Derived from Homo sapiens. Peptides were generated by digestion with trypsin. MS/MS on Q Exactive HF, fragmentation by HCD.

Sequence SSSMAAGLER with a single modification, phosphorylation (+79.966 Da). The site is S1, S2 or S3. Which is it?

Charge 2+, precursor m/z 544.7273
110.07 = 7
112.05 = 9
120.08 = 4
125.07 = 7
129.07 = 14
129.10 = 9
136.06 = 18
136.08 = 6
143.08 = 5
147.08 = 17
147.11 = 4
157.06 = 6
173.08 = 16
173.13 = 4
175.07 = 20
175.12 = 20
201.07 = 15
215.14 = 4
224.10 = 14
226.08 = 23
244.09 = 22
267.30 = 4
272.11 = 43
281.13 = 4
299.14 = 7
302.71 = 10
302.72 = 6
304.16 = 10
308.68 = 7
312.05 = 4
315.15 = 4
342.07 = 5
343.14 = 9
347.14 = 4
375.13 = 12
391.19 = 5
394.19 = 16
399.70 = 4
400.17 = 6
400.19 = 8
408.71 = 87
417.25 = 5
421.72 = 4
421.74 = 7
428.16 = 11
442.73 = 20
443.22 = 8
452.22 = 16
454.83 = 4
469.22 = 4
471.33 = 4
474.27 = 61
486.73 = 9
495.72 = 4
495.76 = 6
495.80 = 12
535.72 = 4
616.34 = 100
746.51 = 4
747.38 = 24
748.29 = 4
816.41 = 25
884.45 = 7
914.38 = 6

The ions b2 at 175.07 and y8 at 914.38 fit S3 and not S2. A modification at S3 accounts for b2 at 175.07 and y8 at 914.38, whereas one at S1 does not. Result: site S3, SSS[Phospho]MAAGLER.

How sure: 99%
Assignments: 616.34 = y6; 408.71 = y8-H3PO4^2; 474.27 = y4; 816.41 = y8-H3PO4; 747.38 = y7; 244.09 = b3-H3PO4; 175.12 = y1; 175.07 = b2; 147.08 = a2; 452.22 = y9-H3PO4^2; 129.07 = internal AG; 375.13 = b4-H3PO4; 304.16 = y2; 308.68 = y6^2; 157.06 = b2-H2O; 914.38 = y8; 143.08 = internal AA; 417.25 = y3; 342.07 = b3; 535.72 = prec-H2O^2